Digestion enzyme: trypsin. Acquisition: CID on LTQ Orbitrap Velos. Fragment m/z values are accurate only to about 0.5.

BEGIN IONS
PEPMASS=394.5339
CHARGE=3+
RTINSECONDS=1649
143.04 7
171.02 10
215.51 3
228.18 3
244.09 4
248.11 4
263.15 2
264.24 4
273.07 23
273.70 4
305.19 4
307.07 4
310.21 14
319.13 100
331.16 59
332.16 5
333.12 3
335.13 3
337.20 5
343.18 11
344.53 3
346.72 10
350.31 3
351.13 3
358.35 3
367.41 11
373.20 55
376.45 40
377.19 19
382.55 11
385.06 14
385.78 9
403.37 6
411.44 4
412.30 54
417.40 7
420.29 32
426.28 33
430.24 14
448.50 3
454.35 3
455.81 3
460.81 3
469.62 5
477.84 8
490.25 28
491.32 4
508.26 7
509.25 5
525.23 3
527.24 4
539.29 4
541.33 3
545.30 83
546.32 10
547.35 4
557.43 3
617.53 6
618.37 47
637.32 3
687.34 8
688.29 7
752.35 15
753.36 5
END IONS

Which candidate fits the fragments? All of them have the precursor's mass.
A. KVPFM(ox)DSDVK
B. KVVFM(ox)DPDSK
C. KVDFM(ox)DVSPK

Answer: C (KVDFM(ox)DVSPK).

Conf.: 0.99
Peak annotations: 228.18 -> b2; 244.09 -> y2; 273.07 -> y5(2+); 310.21 -> b5-H2O(2+); 319.13 -> b5(2+); 331.16 -> y3; 343.18 -> b3; 346.72 -> y6(2+); 376.45 -> b6(2+); 420.29 -> y7(2+); 426.28 -> b7(2+); 430.24 -> y4; 477.84 -> y8(2+); 490.25 -> b4; 491.32 -> b4 13C; 545.30 -> y5; 546.32 -> y5 13C; 637.32 -> b5; 752.35 -> b6; 753.36 -> b6 13C